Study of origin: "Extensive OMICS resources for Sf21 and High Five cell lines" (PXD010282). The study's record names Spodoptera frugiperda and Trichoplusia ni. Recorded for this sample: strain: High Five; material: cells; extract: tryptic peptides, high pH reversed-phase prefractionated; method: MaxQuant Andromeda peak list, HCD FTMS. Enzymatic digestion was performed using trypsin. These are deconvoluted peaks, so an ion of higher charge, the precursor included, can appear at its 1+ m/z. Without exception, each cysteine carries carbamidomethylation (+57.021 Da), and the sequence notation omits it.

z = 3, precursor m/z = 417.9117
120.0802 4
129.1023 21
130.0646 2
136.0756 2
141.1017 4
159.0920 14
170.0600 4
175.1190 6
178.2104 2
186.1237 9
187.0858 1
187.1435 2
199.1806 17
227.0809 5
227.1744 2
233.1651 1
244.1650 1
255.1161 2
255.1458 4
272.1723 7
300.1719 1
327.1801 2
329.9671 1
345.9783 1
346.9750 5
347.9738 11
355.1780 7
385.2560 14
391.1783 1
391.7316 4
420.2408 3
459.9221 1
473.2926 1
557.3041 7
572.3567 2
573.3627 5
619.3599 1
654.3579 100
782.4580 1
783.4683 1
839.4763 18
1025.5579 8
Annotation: y6 at 654.3579; y8 at 839.4763; a2 at 199.1806; y3 at 385.2560; imm. W at 159.0920; int. GK at 186.1237; y9 at 1025.5579; y2 at 272.1723; y5 at 557.3041; y1 at 175.1190; y2-NH3 at 255.1458; y7++ at 391.7316; y8++ at 420.2408; b2 at 227.1744; y7 at 782.4580; int. LW at 300.1719
First choice: ILWGKPGDIPR
Estimated confidence: very high, 99%
Other contenders: -
Modifications: none | Elemental formula: C59H94N16O14 | Calculated mass: 1250.7135 Da | Precursor error: -0.2 ppm | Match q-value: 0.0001 | Protein: Vacuolar protein-sorting-associated protein 36 (LOC113508447, A0A7E5X299) | Species: Trichoplusia ni | Residues whose order the peaks leave open: G7-D8